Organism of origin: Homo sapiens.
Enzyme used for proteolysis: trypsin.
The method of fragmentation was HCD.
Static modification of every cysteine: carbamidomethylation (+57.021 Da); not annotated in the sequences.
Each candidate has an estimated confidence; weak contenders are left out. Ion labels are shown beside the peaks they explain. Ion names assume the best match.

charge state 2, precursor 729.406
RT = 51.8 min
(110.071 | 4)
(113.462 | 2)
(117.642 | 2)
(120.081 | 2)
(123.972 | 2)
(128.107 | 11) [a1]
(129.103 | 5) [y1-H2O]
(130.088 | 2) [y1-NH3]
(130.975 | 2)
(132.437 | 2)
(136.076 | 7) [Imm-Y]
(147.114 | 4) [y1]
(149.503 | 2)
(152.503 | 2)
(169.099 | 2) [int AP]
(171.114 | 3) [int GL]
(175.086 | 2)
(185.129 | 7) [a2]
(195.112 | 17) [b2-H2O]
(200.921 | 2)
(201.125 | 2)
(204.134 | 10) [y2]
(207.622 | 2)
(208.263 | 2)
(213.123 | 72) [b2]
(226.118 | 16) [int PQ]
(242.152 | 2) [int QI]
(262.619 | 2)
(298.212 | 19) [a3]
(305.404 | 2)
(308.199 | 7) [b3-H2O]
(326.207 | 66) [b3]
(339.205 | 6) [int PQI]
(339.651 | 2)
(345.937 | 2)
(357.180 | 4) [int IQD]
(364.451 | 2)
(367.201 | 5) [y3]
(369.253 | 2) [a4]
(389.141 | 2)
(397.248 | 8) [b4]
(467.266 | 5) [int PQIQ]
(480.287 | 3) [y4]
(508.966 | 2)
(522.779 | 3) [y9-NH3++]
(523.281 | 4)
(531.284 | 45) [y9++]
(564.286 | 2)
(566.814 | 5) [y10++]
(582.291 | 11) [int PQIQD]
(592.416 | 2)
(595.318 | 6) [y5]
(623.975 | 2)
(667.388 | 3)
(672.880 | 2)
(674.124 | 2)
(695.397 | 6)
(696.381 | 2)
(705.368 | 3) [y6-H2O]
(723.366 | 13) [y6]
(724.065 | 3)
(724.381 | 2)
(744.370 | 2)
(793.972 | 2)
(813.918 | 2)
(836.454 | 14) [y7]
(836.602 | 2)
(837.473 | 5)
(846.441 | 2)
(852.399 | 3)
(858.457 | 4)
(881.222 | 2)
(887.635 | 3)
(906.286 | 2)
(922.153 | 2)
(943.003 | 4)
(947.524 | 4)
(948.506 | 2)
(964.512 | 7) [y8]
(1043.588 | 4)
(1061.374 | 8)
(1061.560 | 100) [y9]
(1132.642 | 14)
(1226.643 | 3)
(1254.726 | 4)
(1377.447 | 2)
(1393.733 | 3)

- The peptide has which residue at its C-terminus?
  The residue is lysine (K).

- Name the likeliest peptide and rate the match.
  (ac)-LGLAPQIQDLYGK
Match confidence: 99%

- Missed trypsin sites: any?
  Count: 0.

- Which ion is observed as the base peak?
  At m/z 1061.560: y9, corresponding to the last 9 residues (PQIQDLYGK), charge 1+.